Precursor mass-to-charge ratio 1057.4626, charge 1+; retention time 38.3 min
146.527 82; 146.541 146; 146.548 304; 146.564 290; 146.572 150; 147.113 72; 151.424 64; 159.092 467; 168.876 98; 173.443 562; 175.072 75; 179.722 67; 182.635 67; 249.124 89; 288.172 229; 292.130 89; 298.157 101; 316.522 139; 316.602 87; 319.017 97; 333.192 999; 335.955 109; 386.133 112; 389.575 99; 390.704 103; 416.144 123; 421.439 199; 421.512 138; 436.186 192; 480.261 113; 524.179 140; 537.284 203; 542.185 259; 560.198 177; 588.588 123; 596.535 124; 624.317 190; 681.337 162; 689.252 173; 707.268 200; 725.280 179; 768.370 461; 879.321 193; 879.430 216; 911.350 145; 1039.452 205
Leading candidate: SSDSGSGFWK
Confidence in the match: confident
Mass error: +3.9 ppm | Intensity explained: 45% | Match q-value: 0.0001 | Species: Homo sapiens
Marked peaks: 147.113 = y1; 159.092 = imm. W; 175.072 = b2; 292.130 = int(SGF); 333.192 = y2; 416.144 = b5-18; 480.261 = y3; 537.284 = y4; 560.198 = b7-18; 624.317 = y5; 681.337 = y6; 707.268 = b8-18; 725.280 = b8; 768.370 = y7; 911.350 = b9; 1039.452 = p-18

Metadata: The sample originates from Homo sapiens. Data were acquired on peptides that had not been treated with a protease. Instrument for these spectra: Orbitrap Fusion.